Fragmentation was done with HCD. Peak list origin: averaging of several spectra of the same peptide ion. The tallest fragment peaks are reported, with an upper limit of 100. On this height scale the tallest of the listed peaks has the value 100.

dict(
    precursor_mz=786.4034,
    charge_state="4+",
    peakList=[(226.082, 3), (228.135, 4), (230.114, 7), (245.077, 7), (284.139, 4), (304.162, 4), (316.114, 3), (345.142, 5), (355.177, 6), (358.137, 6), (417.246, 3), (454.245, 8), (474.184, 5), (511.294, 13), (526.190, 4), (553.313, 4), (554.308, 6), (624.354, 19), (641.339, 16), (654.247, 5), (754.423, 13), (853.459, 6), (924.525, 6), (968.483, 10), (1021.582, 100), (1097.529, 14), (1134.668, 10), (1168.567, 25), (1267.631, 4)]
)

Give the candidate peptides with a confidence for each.
  APWVGITQDEAVAQNADNQLPGIISHIER: 0.99

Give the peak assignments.
1021.582 y9
1168.567 b11
624.354 b6
641.339 y5
1097.529 b10
754.423 y6
511.294 y9 2+
1134.668 y10
968.483 b9
454.245 b4
230.114 internal TQ
245.077 internal DE
924.525 y8
355.177 b3
358.137 internal DNQ
554.308 y4
853.459 b8
474.184 internal TQDE
345.142 internal TQD
304.162 y2
284.139 internal PW
1267.631 b12
553.313 internal PWVGI
417.246 y3
316.114 internal DEA

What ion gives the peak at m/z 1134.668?
The ion y10 accounts for m/z 1134.668: the last 10 residues (LPGIISHIER), charge 1+.

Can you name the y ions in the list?
y2, y3, y4, y5, y6, y8, y9 and y10.